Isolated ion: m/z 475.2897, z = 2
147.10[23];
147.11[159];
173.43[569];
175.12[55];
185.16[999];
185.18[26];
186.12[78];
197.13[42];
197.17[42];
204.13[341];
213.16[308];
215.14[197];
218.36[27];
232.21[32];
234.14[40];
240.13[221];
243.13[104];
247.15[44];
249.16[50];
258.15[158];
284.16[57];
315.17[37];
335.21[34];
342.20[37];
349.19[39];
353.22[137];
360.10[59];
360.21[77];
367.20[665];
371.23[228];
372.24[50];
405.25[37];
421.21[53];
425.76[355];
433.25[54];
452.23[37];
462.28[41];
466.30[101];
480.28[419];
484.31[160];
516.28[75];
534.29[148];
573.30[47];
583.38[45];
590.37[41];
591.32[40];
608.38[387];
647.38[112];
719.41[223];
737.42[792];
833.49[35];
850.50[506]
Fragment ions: y1 +K (147.11) | y2 +G (204.13) | y3 +Y (367.20) | y4 +L (480.28) | y5 +K (608.38) | y6 +E (737.42) | y7 +L (850.50) | y7^2 (425.76) | b2 +VL (213.16) | b3 +E (342.20) | b5 +KL (583.38) | y2-18 (186.12) | y3-18 (349.19) | y6-18 (719.41) | y6-18^2 (360.21) | a2 (185.16) | int LE-28 (215.14) | int EK-18 (240.13) | int LE (243.13) | int EK (258.15) | int LEK-18 (353.22) | int LEK (371.23) | int KLY (405.25) | int LEKL (484.31) | int EKLY (534.29)
Best hit: VLEKLYGK (0.99)
Formula: C45H76N10O12; Explained intensity: 79%; Source protein: 2-hydroxyisocaproyl-CoA dehydratase activator (hadI, Q5U925); Stretches of unproven order: none

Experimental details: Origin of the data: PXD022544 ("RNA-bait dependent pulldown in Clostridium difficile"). Derived from Clostridioides difficile 630. The proteins had been digested by trypsin. The peptide ions were fragmented by HCD; the mass spectrometer was Orbitrap Fusion.